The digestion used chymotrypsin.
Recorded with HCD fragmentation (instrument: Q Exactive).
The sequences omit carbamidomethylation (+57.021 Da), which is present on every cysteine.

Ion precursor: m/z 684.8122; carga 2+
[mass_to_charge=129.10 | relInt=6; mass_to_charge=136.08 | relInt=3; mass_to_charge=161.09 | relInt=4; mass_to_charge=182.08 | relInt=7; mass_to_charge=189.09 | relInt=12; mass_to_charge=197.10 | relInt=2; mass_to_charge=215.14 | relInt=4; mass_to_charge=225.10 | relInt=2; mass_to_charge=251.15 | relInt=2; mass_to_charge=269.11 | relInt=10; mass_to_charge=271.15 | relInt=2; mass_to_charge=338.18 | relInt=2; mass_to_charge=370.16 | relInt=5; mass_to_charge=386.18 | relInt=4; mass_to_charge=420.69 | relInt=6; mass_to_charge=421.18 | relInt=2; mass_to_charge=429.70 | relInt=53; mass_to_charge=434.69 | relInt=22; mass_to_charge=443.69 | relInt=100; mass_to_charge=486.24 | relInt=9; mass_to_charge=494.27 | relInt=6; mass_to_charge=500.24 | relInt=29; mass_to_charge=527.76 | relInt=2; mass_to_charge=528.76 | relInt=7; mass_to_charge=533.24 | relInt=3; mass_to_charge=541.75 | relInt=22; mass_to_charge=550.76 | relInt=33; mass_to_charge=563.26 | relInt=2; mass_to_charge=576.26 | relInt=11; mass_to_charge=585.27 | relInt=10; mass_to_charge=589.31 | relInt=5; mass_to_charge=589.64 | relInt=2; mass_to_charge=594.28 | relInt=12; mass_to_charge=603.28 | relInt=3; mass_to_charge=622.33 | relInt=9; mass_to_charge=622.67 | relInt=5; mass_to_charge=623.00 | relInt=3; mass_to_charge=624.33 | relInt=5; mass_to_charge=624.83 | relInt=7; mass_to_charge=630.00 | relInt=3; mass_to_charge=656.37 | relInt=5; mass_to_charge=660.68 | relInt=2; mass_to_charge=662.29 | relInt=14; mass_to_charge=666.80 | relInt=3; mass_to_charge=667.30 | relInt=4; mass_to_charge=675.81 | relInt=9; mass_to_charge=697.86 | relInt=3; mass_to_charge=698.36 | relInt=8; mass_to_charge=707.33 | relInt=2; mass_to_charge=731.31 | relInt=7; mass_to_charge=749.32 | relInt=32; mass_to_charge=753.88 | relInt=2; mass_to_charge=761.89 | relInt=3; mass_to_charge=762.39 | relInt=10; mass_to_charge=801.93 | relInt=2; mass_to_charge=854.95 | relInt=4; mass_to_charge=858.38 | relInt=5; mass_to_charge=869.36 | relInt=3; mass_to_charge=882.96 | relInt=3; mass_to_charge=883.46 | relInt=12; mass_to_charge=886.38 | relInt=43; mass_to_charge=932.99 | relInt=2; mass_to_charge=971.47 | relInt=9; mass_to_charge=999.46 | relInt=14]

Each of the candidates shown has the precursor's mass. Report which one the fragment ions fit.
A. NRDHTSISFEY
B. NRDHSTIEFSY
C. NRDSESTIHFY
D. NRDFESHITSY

Choose D, NRDFESHITSY.

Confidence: 99%
Peak assignments: b7++ at 443.69, b7 at 886.38, b9++ at 550.76, b6 at 749.32, b8++ at 500.24, b7-H2O++ at 434.69, b9-H2O++ at 541.75, b8 at 999.46, b5 at 662.29, b10++ at 594.28, int TS at 189.09, b10-H2O++ at 585.27, y2 at 269.11, a8 at 971.47, precursor-H2O++ at 675.81, b6-H2O at 731.31, y1 at 182.08, y3 at 370.16, a7 at 858.38, b3 at 386.18, int IT at 215.14, int TS-CO at 161.09, b4 at 533.24, b7-NH3 at 869.36, immonium Y at 136.08, int SH at 225.10, y6 at 707.33, int SHI at 338.18, int SH-CO at 197.10, b2 at 271.15, int HI at 251.15